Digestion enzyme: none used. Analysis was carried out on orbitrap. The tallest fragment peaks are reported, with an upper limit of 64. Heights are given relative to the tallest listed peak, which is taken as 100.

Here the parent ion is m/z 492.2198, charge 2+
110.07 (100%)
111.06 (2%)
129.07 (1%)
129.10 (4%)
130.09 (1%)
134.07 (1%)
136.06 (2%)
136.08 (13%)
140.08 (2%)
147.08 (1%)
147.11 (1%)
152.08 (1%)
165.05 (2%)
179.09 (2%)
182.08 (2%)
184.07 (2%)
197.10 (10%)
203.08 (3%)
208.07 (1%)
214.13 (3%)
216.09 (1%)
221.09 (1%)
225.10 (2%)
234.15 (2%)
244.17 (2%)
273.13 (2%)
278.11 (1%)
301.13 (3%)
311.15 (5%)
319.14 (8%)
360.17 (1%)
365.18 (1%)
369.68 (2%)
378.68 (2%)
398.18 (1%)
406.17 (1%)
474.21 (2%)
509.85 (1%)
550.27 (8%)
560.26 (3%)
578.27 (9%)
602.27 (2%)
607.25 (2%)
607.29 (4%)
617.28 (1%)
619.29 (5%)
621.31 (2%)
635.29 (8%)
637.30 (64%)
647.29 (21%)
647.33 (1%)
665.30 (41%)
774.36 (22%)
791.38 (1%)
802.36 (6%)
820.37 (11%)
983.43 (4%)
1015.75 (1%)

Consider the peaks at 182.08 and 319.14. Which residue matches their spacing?
gap=137.06; residue=histidine (H); residue mass=137.06

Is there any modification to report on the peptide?
No.

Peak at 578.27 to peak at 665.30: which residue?
The residue mass of serine (S) is 87.03, which matches the gap of 87.03.

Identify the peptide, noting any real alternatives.
GRYGGSSHY (confidence 99%)

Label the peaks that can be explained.
imm(H): 110.07
imm(Y): 136.08
y1: 182.08
b2-NH3: 197.10
b2: 214.13
YG internal: 221.09
SH internal: 225.10
YGG internal: 278.11
y2-H2O: 301.13
y2: 319.14
b3-NH3: 360.17
y3: 406.17
b5-NH3: 474.21
a6: 550.27
b6-H2O: 560.26
b6: 578.27
y6: 607.25
a7: 637.30
b7-H2O: 647.29
b7: 665.30
a8: 774.36
b8: 802.36
p: 983.43

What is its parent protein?
YLP motif-containing protein 1 (YLPM1, P49750), residues 6 to 14.

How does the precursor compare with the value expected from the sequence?
A theoretical m/z of 492.2201 puts the error at -0.7 ppm.

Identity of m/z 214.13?
m/z 214.13 is identified as b2, representing the first 2 residues (GR), charge 1+.

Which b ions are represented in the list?
b2, b6, b7 and b8.